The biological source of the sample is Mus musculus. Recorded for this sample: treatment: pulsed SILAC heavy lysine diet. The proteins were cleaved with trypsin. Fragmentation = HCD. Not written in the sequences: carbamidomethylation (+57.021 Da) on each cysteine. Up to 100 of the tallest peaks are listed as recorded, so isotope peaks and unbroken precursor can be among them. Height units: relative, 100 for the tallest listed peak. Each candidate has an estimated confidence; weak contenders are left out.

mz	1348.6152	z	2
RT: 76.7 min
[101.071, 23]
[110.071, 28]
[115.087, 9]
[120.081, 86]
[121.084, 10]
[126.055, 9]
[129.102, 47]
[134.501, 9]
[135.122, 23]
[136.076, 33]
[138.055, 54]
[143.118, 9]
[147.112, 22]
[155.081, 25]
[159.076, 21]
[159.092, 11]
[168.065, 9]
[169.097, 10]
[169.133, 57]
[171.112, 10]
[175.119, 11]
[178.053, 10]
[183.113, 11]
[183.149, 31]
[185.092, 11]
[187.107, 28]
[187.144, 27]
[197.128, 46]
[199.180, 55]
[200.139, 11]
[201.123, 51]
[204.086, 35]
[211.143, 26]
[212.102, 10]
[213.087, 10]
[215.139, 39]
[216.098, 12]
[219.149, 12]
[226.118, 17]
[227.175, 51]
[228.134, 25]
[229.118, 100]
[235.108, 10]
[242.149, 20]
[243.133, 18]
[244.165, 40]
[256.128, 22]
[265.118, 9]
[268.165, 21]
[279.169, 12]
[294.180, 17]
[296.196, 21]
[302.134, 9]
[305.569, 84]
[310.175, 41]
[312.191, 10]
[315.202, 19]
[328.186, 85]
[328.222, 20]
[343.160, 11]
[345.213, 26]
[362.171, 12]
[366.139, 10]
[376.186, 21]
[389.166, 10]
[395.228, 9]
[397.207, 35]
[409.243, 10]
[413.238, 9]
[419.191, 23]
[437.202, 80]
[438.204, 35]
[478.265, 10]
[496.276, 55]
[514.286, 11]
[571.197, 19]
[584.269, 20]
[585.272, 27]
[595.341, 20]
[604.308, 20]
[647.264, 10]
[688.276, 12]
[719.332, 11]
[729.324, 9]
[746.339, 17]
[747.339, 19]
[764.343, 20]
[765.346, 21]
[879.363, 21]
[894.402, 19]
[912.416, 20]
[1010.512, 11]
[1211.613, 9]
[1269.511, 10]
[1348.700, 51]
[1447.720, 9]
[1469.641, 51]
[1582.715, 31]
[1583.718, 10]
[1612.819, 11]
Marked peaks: y1 at 147.112 | y2 at 244.165 | y3 at 345.213 | y5 at 604.308 | y6 at 719.332 | y7 at 879.363 | y10 at 1269.511 | y12 at 1469.641 | y13 at 1582.715 | b2 at 229.118 | b3 at 328.186 | b5 at 514.286 | y1-H2O at 129.102 | b3-H2O at 310.175 | b4-H2O at 409.243 | b5-H2O at 496.276 | b6-H2O at 595.341 | a2 at 201.123 | SVD internal at 302.134 | Imm-Q at 101.071 | Imm-F at 120.081 | Imm-F 13C at 121.084 | y13 13C at 1583.718
Suggested sequence: EVVVSVDDDGVISLNFECDQMTPK [90%]
Modified residues: only the fixed ones | Error: -7.4 ppm | Explained intensity: 32% | Cleavages seen: 12 of 23 | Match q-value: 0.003 | Protein match: Myomesin-1 (Myom1, Q62234) | Position in protein: 1125-1148 | Taxon: Mus musculus | Measured neutral mass: 2695.216 Da | Order not fixed by the main ion series: E1-V2, V4-S5, V6-V11, S13-L14, N15-E17, Q20-M21